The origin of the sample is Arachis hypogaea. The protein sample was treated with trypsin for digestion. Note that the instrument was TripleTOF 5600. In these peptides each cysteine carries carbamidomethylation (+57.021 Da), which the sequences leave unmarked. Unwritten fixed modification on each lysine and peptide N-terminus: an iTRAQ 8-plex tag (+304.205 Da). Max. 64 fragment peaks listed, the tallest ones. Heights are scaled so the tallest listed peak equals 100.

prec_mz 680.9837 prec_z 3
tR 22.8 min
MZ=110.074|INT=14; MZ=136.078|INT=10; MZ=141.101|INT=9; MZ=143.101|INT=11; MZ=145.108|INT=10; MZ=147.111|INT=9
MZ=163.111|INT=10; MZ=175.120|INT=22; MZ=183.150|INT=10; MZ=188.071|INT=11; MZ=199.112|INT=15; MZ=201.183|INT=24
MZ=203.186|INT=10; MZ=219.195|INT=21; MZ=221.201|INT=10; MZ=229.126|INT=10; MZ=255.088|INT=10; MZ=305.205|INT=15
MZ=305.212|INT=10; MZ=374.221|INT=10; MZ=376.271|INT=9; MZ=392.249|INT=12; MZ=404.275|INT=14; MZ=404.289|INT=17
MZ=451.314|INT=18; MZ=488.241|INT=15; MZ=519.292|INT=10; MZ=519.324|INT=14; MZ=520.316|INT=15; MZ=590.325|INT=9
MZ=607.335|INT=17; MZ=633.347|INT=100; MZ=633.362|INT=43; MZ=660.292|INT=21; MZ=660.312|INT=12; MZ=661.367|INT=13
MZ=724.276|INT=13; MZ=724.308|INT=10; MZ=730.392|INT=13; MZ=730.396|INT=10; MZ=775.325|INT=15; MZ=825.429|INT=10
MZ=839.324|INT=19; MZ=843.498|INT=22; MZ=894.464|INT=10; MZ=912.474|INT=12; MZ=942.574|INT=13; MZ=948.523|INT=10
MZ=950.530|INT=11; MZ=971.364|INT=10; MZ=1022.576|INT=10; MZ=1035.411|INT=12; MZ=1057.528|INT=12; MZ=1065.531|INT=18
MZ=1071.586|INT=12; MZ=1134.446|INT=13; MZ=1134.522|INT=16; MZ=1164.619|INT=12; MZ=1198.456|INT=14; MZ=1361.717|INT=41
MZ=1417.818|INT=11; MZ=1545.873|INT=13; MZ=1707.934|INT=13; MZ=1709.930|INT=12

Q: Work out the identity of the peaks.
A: y1 (175.120) | y6 (724.276) | y7 (839.324) | y10 (1198.456) | b1 (404.275) | b3 (633.347) | b4 (730.396) | b5 (843.498) | b6 (942.574) | b7 (1071.586) | y4-CH4SO (488.241) | y6-CH4SO (660.292) | whole tag (305.212)

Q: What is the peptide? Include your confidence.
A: VDNPIVEMDGDEM[Oxidation]TR (0.98)